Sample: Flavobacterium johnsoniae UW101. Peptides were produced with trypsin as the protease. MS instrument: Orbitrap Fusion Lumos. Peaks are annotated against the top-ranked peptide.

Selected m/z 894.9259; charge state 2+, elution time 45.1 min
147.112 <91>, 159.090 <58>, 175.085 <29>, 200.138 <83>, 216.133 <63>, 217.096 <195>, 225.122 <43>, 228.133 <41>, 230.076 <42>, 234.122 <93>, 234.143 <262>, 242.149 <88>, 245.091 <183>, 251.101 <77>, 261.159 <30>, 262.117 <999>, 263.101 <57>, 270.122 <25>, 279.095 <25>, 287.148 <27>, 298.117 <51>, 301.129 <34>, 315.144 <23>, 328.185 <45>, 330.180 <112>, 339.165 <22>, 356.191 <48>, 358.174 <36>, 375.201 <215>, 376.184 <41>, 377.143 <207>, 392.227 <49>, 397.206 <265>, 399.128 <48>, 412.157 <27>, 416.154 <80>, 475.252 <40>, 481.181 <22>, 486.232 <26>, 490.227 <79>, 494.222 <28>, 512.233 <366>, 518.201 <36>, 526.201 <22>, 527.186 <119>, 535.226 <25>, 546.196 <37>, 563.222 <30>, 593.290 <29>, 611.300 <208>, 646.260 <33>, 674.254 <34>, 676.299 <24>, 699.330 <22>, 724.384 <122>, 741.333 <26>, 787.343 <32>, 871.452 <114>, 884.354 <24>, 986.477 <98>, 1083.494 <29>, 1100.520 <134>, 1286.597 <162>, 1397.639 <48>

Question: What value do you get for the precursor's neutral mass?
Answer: The m/z less the proton mass (1.00728), all multiplied by 2, is 1787.837 Da.

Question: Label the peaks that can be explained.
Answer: y1 147.11, y2 234.14, y3 397.21, y4 512.23, y5 611.30, y6 724.38, y7 871.45, y8 986.48, y9 1100.52, y10 1286.60, b2 262.12, b3 375.20, y2-H2O 216.13, y4-H2O 494.22, y5-H2O 593.29, y9-NH3 1083.49, y11-NH3 1397.64, b2-NH3 245.09, b3-NH3 358.17, b4-NH3 486.23, a2 234.12, int NL-CO 200.14, int NL 228.13, int ND 230.08, int LQ 242.15, int YS 251.10, int FL 261.16, int DF 263.10, int DY 279.10, int QW-CO 287.15, int WN 301.13, int QW 315.14, int LVD 328.19, int NLQ 356.19, int DFL 376.18, int NDF 377.14, int WND 416.15, int DFLV 475.25, int NDFL 490.23, int WNDF 563.22, imm. W 159.09

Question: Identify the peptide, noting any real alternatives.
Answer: FNLQWNDFLVDYSK
Estimated confidence: 0.99

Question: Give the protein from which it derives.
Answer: Glucose-6-phosphate isomerase (pgi, A5FLZ7), residues 43 to 56.

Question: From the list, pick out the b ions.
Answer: b2 and b3.